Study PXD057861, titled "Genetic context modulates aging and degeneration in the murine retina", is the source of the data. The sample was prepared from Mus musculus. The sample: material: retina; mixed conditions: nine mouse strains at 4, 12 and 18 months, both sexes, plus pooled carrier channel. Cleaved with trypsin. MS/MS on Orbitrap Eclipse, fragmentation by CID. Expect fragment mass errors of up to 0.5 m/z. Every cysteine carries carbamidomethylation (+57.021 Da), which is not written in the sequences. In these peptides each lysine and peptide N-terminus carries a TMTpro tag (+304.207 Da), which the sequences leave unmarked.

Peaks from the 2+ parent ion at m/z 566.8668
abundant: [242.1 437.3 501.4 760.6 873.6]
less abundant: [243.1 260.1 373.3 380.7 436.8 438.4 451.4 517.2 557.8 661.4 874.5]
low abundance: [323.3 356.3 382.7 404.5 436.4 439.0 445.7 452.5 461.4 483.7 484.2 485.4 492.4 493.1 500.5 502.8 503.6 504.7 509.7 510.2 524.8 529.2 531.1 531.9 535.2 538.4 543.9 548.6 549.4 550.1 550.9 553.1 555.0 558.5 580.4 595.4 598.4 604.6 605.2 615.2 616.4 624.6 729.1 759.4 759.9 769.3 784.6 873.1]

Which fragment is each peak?
760.6 b5+; 873.6 b6+; 242.1 y2-H2O+; 557.8 p-H2O++; 373.3 y3+; 260.1 y2+; 874.5 b6+ isotope; 517.2 b2+; 661.4 b4+; 356.3 y3-NH3+; 598.4 y6-H2O+; 529.2 y5+; 616.4 y6+

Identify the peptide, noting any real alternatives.
VISGVLQL
Match confidence: almost certain, 99%

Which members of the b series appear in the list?
b2, b4, b5 and b6.